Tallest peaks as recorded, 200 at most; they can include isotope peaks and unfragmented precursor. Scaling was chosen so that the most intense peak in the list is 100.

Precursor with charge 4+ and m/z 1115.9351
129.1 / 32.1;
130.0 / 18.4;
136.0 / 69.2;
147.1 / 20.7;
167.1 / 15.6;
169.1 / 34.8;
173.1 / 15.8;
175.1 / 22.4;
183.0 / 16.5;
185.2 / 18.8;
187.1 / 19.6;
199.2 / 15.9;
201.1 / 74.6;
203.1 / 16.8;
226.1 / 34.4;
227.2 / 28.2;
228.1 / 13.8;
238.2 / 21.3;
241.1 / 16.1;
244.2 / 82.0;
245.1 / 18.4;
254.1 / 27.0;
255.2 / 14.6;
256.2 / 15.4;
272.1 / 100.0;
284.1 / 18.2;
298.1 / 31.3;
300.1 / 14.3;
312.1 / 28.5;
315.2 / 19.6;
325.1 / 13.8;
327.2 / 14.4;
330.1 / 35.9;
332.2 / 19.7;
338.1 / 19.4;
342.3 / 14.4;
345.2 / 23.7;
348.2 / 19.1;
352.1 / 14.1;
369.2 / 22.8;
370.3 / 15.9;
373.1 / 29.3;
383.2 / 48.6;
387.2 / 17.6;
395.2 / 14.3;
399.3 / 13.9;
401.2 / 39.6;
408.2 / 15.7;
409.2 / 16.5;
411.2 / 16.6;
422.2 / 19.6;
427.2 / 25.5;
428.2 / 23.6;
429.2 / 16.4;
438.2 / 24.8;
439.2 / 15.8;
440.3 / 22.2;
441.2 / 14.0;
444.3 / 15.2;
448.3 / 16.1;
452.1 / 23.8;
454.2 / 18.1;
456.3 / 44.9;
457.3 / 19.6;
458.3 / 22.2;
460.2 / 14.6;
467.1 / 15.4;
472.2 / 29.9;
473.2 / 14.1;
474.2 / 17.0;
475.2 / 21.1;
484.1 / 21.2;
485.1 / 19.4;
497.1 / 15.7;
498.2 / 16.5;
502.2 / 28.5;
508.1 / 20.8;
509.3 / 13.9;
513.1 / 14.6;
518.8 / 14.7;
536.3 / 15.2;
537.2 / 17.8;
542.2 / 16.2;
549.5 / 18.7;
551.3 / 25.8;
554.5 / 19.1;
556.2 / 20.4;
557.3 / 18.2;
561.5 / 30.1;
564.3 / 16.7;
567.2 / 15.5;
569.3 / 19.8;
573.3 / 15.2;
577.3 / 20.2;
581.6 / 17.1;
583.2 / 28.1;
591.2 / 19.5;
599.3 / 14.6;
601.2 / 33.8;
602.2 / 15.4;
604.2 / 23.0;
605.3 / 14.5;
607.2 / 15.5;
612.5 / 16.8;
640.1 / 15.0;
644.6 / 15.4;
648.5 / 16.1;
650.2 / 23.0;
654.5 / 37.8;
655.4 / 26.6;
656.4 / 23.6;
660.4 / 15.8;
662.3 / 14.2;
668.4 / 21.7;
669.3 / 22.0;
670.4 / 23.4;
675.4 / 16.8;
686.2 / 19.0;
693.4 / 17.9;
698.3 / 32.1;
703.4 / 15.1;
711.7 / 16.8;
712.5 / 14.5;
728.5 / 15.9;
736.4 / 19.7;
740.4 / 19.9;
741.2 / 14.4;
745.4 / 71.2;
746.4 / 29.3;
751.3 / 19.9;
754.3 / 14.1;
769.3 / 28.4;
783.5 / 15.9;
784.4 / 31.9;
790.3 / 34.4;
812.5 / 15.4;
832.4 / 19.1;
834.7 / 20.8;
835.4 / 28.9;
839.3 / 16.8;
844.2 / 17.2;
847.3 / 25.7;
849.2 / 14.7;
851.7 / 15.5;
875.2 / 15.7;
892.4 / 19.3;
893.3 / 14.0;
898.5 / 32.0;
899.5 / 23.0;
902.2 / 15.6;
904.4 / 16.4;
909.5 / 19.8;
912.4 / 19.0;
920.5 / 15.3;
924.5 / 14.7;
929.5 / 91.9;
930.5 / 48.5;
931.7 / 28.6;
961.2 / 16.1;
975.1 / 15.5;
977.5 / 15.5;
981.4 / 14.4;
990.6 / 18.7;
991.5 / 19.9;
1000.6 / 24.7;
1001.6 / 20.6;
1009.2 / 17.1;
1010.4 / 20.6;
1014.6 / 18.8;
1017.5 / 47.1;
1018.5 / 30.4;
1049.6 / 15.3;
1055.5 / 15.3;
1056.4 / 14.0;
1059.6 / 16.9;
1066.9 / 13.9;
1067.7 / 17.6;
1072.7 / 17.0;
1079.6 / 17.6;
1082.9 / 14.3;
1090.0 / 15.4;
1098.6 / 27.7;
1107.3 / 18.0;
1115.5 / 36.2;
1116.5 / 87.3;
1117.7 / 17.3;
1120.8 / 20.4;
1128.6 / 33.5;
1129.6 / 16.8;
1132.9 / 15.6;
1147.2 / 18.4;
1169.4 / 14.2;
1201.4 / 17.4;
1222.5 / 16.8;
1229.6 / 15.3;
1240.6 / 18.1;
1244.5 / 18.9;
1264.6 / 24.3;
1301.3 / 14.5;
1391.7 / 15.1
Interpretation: no reliable match
Precursor neutral mass: 4459.711 Da

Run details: In terms of species, the sample is from Mus musculus. Data acquired on Orbitrap Fusion Lumos. MS2 resolution: low (0.5 m/z tolerance).